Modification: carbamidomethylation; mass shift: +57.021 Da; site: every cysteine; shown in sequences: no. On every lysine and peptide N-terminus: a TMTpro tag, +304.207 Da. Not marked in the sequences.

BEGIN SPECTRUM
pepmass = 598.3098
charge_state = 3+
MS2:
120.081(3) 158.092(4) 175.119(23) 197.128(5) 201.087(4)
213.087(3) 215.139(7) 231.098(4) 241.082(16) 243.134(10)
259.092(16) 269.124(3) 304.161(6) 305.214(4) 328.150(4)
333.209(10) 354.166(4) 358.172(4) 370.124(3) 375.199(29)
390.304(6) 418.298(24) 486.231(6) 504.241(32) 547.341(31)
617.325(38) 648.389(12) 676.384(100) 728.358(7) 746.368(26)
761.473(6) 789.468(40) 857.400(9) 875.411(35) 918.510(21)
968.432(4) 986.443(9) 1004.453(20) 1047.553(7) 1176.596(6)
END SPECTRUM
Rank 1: IEELEEELEAER
P(correct): 0.50
Runners-up: IEELEEEIEAER (0.50)
Observed mass: 1791.908 Da
Fragment assignments, taking the likeliest candidate: 158.092 [y1-NH3+], 175.119 [y1+], 201.087 [EA internal], 215.139 [EL-CO internal], 231.098 [EE-CO internal], 241.082 [EE-H2O internal], 243.134 [EL internal], 259.092 [EE internal], 304.161 [y2+], 305.214 [intact tag], 358.172 [y3-NH3+], 375.199 [y3+], 390.304 [a1+], 418.298 [b1+], 486.231 [y4-H2O+], 504.241 [y4+], 547.341 [b2+], 617.325 [y5+], 648.389 [a3+], 676.384 [b3+], 728.358 [y6-H2O+], 746.368 [y6+], 761.473 [a4+], 789.468 [b4+], 857.400 [y7-H2O+], 875.411 [y7+], 918.510 [b5+], 986.443 [y8-H2O+], 1004.453 [y8+], 1047.553 [b6+], 1176.596 [b7+]

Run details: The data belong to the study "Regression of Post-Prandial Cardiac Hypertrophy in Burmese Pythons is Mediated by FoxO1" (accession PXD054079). Organism of origin: Python bivittatus. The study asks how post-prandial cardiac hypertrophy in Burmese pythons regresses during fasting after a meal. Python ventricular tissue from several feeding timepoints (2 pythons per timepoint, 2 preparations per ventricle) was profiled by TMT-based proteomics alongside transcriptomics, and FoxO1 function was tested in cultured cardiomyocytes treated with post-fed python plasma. Sample conditions: material: heart ventricle tissue; mixed: pooled feeding timepoints (TMT multiplex). Proteins were digested with trypsin. MS/MS acquired on Q Exactive HF-X. Note that fragments of known charge are reported as if singly charged.